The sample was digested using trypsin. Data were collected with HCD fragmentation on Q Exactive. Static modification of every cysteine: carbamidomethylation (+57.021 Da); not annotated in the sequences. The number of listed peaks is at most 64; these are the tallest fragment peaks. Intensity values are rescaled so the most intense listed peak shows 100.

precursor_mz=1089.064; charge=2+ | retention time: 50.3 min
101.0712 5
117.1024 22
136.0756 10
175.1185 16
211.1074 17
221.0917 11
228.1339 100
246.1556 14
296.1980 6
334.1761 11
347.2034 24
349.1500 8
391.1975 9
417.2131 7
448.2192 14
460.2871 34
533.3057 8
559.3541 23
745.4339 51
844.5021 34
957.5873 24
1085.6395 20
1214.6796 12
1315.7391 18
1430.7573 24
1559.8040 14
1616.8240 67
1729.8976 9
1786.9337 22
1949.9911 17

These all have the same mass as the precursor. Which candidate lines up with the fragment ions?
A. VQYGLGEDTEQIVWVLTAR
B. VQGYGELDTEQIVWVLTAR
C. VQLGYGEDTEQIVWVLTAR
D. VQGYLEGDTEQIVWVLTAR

Best fit: A
Matches (b and y ions) = 20 for A, 16 for B, 16 for C and 17 for D.

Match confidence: 99%
Fragment assignments: 228.1339 [b2], 1616.8240 [y14], 745.4339 [y6], 460.2871 [y4], 844.5021 [y7], 957.5873 [y8], 347.2034 [y3], 1430.7573 [y12], 559.3541 [y5], 1786.9337 [y16], 1085.6395 [y9], 1315.7391 [y11], 1949.9911 [y17], 211.1074 [b2-NH3], 175.1185 [y1], 448.2192 [b4], 1559.8040 [y13], 246.1556 [y2], 1214.6796 [y10], 334.1761 [internal YGL], 221.0917 [internal YG], 136.0756 [immonium Y], 1729.8976 [y15], 391.1975 [b3], 349.1500 [internal QYG], 101.0712 [immonium Q]